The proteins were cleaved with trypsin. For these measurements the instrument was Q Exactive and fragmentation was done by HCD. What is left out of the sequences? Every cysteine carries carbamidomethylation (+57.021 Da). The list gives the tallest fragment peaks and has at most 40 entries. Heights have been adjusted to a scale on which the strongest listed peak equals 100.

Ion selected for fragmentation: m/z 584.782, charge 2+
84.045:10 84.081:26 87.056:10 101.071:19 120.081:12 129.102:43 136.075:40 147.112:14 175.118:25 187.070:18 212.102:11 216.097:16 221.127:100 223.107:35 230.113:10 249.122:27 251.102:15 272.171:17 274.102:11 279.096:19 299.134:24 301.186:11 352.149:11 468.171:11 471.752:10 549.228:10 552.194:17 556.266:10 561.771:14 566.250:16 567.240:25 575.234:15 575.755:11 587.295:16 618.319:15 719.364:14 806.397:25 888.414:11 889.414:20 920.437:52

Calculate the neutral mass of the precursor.
1167.549 Da. Working: subtract the proton mass 1.00728 from the m/z, then multiply by 2.

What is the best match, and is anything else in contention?
TFNSTAQGSQK
Posterior probability: 99%
Next best: nothing close

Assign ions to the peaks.
immonium Q-NH3 (84.045), immonium K-NH3 (84.081), immonium N (87.056), immonium Q (101.071), immonium F (120.081), y1-H2O (129.102), y1 (147.112), a2 (221.127), b2 (249.122), y6 (618.319), y7 (719.364), y8 (806.397), y9 (920.437)

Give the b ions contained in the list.
b2.

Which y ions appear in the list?
y1, y6, y7, y8 and y9.